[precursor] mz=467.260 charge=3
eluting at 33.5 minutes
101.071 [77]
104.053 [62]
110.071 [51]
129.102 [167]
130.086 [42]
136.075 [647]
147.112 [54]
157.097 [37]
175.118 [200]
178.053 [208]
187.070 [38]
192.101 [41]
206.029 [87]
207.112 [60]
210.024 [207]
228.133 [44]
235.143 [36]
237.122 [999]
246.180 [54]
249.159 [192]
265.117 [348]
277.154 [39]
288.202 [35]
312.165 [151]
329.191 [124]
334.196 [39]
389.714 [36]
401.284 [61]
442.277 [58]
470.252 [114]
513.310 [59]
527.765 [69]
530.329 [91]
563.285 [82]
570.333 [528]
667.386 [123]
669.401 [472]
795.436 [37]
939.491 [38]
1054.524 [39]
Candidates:
- NETSPALIAEVKK	60%
Peak assignments: y1-H2O (129.102), y1-NH3 (130.086), y1 (147.112), y11-NH3²⁺ (570.333)
Probably co-isolated: LYADGSQHELIR, 3+, precursor 467.91. Ions: y1 (175.118), b2 (277.154), y2 (288.202), y3 (401.284), y4 (530.329), y5 (667.386), y9 (1054.524)

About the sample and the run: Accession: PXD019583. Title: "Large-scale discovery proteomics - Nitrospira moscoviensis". The sample under study is from Nitrospira moscoviensis. Experimental condition: run type: fraction series; strain: M-1; genome: NZ_CP011801.1; material: cells; medium: NOB mineral salts medium with nitrite; setting: membrane bioreactor, steady state; extract: soluble protein fraction, high pH reversed-phase fractionated; fraction: high pH fraction 3. Digest: trypsin. Mass spectrometer used: Q Exactive.